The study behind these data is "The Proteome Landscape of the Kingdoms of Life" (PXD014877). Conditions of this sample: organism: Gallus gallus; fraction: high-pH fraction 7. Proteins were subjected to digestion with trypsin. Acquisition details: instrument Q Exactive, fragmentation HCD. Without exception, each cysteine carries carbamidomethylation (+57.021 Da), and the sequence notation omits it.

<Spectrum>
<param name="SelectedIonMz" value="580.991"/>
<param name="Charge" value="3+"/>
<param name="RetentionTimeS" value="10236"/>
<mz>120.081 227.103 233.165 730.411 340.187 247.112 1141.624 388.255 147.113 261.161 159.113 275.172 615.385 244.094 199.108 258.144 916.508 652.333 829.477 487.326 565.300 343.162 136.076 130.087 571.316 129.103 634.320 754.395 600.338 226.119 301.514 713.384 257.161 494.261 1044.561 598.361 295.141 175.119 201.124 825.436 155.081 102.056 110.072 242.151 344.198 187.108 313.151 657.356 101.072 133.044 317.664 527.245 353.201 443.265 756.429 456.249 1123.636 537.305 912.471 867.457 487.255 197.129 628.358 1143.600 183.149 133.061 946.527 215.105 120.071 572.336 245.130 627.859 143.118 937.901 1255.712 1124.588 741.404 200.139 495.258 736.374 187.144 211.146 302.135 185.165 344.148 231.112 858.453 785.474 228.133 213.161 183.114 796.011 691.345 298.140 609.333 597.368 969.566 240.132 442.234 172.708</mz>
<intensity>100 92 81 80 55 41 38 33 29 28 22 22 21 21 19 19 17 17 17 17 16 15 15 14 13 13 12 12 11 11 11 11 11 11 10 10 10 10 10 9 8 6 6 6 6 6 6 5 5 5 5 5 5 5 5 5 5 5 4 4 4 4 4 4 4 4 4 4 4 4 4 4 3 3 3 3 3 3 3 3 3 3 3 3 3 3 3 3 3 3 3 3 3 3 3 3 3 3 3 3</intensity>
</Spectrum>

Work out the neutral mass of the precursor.
The m/z less the proton mass (1.00728), all multiplied by 3, is 1739.951 Da.

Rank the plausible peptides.
LFPELPGASVDQVLQK
Confidence: 0.99
Other contenders: n/a

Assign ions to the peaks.
120.081 → imm. F
227.103 → int PE
233.165 → a2
730.411 → y6
340.187 → int PEL
1141.624 → y11
388.255 → y3
147.113 → y1
261.161 → b2
159.113 → int SV-CO
275.172 → y2
615.385 → y5
244.094 → int DQ
199.108 → int PE-CO
258.144 → y2-NH3
916.508 → y8
829.477 → y7
487.326 → y4
565.300 → int PELPGA
343.162 → int VDQ
130.087 → y1-NH3
571.316 → y11^2
129.103 → y1-H2O
600.338 → b5
226.119 → int PGA
713.384 → y6-NH3
257.161 → y2-H2O
494.261 → int PELPG
1044.561 → y10
598.361 → y5-NH3
155.081 → int PG
102.056 → imm. E
242.151 → int LQ
187.108 → int SV
313.151 → int PGAS
101.072 → imm. Q
527.245 → int PGASVD
456.249 → int DQVL
912.471 → b9
487.255 → b4
628.358 → y12^2 13C
183.149 → int LP-CO
215.105 → int VD
245.130 → int FP
627.859 → y12^2
1124.588 → y11-NH3
200.139 → int QV-CO
211.146 → int LP
302.135 → int SVD
185.165 → int VL-CO
228.133 → int QV
213.161 → int VL